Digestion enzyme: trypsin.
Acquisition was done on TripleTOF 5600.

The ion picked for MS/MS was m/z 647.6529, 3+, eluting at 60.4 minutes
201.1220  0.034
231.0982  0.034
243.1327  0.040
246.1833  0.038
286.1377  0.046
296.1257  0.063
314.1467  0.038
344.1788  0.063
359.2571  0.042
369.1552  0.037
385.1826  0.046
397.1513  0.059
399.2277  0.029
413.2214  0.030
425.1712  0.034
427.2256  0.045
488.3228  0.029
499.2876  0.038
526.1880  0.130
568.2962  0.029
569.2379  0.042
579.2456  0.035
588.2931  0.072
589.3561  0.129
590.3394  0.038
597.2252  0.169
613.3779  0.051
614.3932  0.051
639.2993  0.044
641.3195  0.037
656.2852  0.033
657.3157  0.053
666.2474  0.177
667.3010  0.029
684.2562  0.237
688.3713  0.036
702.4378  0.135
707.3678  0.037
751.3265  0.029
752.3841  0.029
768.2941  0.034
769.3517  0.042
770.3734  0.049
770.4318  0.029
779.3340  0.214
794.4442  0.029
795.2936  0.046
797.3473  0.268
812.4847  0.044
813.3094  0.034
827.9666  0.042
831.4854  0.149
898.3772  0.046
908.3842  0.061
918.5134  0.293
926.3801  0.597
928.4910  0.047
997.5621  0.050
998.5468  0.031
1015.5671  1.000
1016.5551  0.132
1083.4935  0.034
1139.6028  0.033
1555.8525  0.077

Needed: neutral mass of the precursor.
1939.937 Da. Working: subtract the proton mass 1.00728 from the m/z, then multiply by 3.

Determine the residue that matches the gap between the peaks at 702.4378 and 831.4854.
The observed gap, 129.0476, agrees with the residue mass of glutamate (E), 129.0426.

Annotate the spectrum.
246.1833 is y2, 589.3561 is y5, 702.4378 is y6, 831.4854 is y7, 918.5134 is y8, 1015.5671 is y9, 397.1513 is b4, 526.1880 is b5, 597.2252 is b6, 684.2562 is b7, 797.3473 is b8, 926.3801 is b9, 997.5621 is y9-H2O, 998.5468 is y9-NH3, 499.2876 is y9-H2O++, 666.2474 is b7-H2O, 779.3340 is b8-H2O, 908.3842 is b9-H2O, 769.3517 is a8, 201.1220 is int SL, 231.0982 is int TE, 243.1327 is int LE, 344.1788 is int ELT

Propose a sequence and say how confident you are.
GSDHEASLEPSELTELVK (0.99)

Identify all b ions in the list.
b4, b5, b6, b7, b8 and b9.